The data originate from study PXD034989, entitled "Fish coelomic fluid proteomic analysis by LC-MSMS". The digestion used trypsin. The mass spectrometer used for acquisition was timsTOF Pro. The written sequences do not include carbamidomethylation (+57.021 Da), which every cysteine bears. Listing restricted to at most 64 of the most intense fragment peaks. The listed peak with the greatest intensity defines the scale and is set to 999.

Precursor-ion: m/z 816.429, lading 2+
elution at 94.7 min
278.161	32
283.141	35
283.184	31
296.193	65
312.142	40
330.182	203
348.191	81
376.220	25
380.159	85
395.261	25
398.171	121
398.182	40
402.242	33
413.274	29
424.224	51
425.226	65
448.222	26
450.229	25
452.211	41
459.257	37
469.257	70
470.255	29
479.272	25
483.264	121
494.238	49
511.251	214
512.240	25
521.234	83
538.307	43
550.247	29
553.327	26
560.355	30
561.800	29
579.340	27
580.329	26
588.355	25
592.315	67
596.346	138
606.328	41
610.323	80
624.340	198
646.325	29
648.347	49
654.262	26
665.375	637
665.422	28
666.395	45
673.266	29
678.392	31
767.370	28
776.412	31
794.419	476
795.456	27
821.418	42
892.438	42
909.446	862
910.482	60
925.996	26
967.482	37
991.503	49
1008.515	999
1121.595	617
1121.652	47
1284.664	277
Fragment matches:
469.257  y3 +FFR
665.375  y5 +PV
794.419  y6 +E
909.446  y7 +D
1008.515  y8 +V
1121.595  y9 +L
1284.664  y10 +Y
348.191  b3 +LSF
511.251  b4 +Y
624.340  b5 +L
967.482  b8 +VDE
648.347  y5-NH3
776.412  y6-H2O
330.182  b3-H2O
606.328  b5-H2O
596.346  a5
376.220  internal YLV
380.159  internal SFY-H2O
398.171  internal SFY
424.224  internal FYL
Potential peptides:
1. LSFYLVDEPVFFR (0.99)
Modifications: none | Intensity explained: 75% | Bond coverage: 7 of 12 | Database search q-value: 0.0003 | From protein: Pentraxin family member (LOC116063851, A0A8C9XYR2) | Residues: 88-100 | Residues the ladder does not order: L1-F3, P9-V10, F11-R13